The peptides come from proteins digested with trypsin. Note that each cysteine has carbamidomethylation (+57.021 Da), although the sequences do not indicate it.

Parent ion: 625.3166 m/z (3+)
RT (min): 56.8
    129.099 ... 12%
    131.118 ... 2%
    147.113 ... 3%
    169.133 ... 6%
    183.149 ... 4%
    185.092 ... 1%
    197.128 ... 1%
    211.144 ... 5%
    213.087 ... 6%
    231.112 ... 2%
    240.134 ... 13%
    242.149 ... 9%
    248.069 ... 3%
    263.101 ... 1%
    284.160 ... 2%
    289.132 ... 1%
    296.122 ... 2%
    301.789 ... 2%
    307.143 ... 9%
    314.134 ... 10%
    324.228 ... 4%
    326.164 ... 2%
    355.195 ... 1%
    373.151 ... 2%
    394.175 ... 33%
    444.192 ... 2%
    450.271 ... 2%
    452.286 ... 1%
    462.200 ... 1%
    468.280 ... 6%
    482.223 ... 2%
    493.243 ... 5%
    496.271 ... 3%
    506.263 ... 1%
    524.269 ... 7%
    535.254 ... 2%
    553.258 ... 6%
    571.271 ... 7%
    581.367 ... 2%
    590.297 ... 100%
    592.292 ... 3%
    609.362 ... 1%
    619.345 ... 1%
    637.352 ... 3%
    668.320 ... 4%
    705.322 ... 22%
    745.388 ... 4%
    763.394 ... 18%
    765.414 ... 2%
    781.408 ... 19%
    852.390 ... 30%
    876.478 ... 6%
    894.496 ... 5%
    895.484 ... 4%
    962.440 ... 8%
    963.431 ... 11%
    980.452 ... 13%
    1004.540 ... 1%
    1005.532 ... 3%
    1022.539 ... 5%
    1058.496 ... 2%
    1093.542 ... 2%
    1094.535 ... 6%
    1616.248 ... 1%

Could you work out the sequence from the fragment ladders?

The precursor appears at m/z 625.3166 with charge 3+; its neutral mass is 1872.928 Da.

y ladder (C-terminus first), start = water + proton (19.018):
y1 147.113: +128.095 = K
y2 307.143: +160.030 = C(+57.02)
y3 394.175: +87.032 = S
y4 493.243: +99.068 = V
y5 590.297: +97.054 = P
y6 705.322: +115.025 = D
y7 852.390: +147.068 = F
y8 980.452: +128.062 = Q
y9 1093.542: +113.090 = L/I
Intact peptide (MH+) less the final y ion: 780.39 = a gap of unknown composition

Series: b; read from: N-terminus; start: a proton (1.007):
b 355.195: +354.188 = a gap of unknown composition
b 571.271: +216.076 = a gap that fits D + T, or E + S (order open)
b 668.320: +97.049 = P
b 781.408: +113.088 = L/I
b 894.496: +113.088 = L/I

Result: {354.188}{216.076}PLLQFDPVSCK, incomplete where a mass is shown. Any L could be I.

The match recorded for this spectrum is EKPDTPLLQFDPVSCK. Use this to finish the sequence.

354.188: EKP, 354.190 by calculation
216.076: DT, 216.075 by calculation
Peptide mass: 1872.929 Da (calculated).

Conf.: very strong, 99%
Ion assignments: 147.113 (y1) | 307.143 (y2) | 394.175 (y3) | 493.243 (y4) | 590.297 (y5) | 705.322 (y6) | 852.390 (y7) | 980.452 (y8) | 1093.542 (y9) | 355.195 (b3) | 571.271 (b5) | 668.320 (b6) | 781.408 (b7) | 894.496 (b8) | 289.132 (y2-H2O) | 962.440 (y8-H2O) | 963.431 (y8-NH3) | 240.134 (b2-H2O) | 553.258 (b5-H2O) | 763.394 (b7-H2O) | 876.478 (b8-H2O) | 1004.540 (b9-H2O) | 1005.532 (b9-NH3) | 169.133 (PV-CO internal) | 183.149 (PL-CO internal) | 185.092 (PD-CO internal) | 197.128 (PV internal) | 211.144 (PL internal) | 213.087 (PD internal) | 242.149 (LQ internal) | 248.069 (SC internal) | 263.101 (FD internal) | 284.160 (PVS internal) | 296.122 (PDT-H2O internal) | 314.134 (PDT internal) | 324.228 (PLL internal) | 444.192 (PVSC internal) | 452.286 (PLLQ internal) | 524.269 (PDTPL internal) | 637.352 (PDTPLL internal)